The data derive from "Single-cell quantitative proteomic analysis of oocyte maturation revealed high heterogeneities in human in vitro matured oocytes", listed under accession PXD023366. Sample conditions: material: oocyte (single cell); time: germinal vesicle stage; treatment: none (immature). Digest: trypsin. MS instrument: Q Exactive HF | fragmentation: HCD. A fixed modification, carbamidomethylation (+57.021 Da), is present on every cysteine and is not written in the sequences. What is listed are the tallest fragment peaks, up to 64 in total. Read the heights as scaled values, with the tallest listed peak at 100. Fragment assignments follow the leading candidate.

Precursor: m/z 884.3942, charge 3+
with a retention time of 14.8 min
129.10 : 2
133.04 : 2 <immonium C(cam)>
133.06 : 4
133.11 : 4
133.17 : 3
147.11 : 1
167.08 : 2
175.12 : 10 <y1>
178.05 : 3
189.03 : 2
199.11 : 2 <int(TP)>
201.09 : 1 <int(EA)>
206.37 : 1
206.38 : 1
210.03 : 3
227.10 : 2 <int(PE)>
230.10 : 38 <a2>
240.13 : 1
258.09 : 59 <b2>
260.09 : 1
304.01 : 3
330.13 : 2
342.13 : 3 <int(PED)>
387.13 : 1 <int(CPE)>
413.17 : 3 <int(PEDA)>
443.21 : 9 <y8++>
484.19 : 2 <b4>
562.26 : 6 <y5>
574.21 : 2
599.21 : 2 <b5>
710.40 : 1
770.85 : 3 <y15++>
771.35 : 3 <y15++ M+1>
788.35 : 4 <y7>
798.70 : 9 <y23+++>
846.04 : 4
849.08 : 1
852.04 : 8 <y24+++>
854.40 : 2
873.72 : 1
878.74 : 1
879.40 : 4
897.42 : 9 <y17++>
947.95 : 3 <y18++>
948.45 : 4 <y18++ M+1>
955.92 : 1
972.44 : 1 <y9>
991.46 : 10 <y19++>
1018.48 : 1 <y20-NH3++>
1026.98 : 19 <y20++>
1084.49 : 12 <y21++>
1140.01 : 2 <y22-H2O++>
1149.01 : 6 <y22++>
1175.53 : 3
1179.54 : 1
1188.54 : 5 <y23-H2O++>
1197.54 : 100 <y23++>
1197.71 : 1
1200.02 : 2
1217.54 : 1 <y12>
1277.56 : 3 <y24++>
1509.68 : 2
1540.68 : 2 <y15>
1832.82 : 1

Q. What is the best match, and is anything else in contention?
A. PCPEDASTPRPPEASSSPPEGSQDR (near certain, 99%)